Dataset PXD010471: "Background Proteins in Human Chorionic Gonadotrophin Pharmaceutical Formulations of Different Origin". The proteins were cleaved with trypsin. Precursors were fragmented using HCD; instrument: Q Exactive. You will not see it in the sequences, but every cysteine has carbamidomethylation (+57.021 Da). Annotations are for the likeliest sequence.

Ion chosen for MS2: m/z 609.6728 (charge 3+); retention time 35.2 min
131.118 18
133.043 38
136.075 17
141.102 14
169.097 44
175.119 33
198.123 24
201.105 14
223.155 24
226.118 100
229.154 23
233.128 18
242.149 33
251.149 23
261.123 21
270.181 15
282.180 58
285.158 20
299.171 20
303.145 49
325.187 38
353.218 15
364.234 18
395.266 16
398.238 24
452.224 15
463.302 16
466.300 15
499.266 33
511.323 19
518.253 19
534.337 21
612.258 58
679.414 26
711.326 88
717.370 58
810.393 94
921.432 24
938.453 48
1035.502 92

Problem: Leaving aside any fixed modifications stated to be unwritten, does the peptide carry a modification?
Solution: No, none to report.

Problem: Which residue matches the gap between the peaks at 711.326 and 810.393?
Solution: Delta = 99.067; match: valine (V) (residue mass 99.068).

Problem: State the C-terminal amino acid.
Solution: R, arginine.

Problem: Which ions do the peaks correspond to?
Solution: 175.12 (y(1)), 452.22 (y(3)), 612.26 (y(4)), 711.33 (y(5)), 810.39 (y(6)), 938.45 (y(7)), 1035.50 (y(8)), 518.25 (y(8)(2+)), 242.15 (b(2)), 299.17 (b(3)), 398.24 (b(4)), 511.32 (b(5)), 679.41 (b(7)), 921.43 (y(7)-NH3), 141.10 (int(PA-CO)), 169.10 (int(PA)), 198.12 (int(PQ-CO)), 226.12 (int(PQ)), 270.18 (int(GVL)), 282.18 (int(LPA)), 325.19 (int(PQV)), 395.27 (int(LPAL)), 133.04 (Imm-C(cam)), 136.08 (Imm-Y)

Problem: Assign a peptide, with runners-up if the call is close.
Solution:
  LQGVLPALPQVVCNYR [0.99]

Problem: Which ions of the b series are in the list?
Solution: b2, b3, b4, b5 and b7.

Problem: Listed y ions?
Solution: y1, y3, y4, y5, y6, y7 and y8.